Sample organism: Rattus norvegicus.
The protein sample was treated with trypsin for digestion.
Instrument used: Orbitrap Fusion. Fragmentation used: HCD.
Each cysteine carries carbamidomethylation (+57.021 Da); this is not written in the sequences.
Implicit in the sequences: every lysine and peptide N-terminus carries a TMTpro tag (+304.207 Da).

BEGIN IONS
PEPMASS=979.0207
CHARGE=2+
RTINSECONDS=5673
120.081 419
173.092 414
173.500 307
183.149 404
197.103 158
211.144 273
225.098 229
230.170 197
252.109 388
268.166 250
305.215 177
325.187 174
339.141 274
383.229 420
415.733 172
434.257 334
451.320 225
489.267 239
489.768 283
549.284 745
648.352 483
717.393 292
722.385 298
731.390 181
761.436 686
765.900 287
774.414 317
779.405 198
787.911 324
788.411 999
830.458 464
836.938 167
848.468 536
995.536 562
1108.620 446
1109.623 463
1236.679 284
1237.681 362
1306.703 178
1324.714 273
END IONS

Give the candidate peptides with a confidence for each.
EDVLSFIQSHNPLGP - confident

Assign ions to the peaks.
| m/z | ion |
|---|---|
| 120.081 | imm(F) |
| 173.092 | y2 |
| 183.149 | internal PL-28 |
| 197.103 | internal SH-28 |
| 211.144 | internal PL |
| 225.098 | internal SH |
| 252.109 | internal HN |
| 268.166 | y3-18 |
| 305.215 | tag ion |
| 325.187 | internal NPL |
| 339.141 | internal SHN |
| 383.229 | y4 |
| 434.257 | b1 |
| 549.284 | b2 |
| 648.352 | b3 |
| 761.436 | b4 |
| 787.911 | b11(2+) |
| 830.458 | b5-18 |
| 848.468 | b5 |
| 995.536 | b6 |
| 1108.620 | b7 |
| 1109.623 | b7 13C |
| 1236.679 | b8 |
| 1237.681 | b8 13C |